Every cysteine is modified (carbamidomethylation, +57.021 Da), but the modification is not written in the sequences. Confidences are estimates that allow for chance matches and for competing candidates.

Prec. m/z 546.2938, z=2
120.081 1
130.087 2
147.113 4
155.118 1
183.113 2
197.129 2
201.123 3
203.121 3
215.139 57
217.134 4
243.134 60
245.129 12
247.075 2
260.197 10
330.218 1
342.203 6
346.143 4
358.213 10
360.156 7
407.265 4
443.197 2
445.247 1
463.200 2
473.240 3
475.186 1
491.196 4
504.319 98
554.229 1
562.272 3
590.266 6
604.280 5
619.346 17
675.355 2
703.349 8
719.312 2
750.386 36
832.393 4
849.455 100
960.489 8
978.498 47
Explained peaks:
147.11,y1 +K
260.20,y2 +I
407.27,y3 +F
504.32,y4 +P
619.35,y5 +D
750.39,y6 +M
849.46,y7 +V
978.50,y8 +E
243.13,b2 +IE
342.20,b3 +V
473.24,b4 +M
832.39,b7 +DPF
130.09,y1-NH3
960.49,y8-H2O
215.14,a2
445.25,a4
217.13,internal PF-CO
245.13,internal PF
247.08,internal MD
346.14,internal VMD
358.21,internal PFI
360.16,internal DPF
443.20,internal VMDP
475.19,internal EVMD
491.20,internal MDPF
120.08,imm(F)
Peptide call: IEVMDPFIK [99%]
Modified residues: none | Formula: C51H82N10O14S | Theoretical neutral mass: 1090.5733 Da | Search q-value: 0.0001 | Residues the ladder does not order: none

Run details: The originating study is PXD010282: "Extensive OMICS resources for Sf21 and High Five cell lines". The study's record names Spodoptera frugiperda and Trichoplusia ni. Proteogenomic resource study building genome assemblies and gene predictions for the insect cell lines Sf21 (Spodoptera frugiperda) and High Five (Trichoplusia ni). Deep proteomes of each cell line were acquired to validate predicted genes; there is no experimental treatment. Sample details: strain: High Five; material: cells; extract: tryptic peptides, high pH reversed-phase prefractionated; method: MaxQuant Andromeda peak list, HCD FTMS. The digestion used trypsin. The software merged each recognised isotope cluster into one peak at charge 1.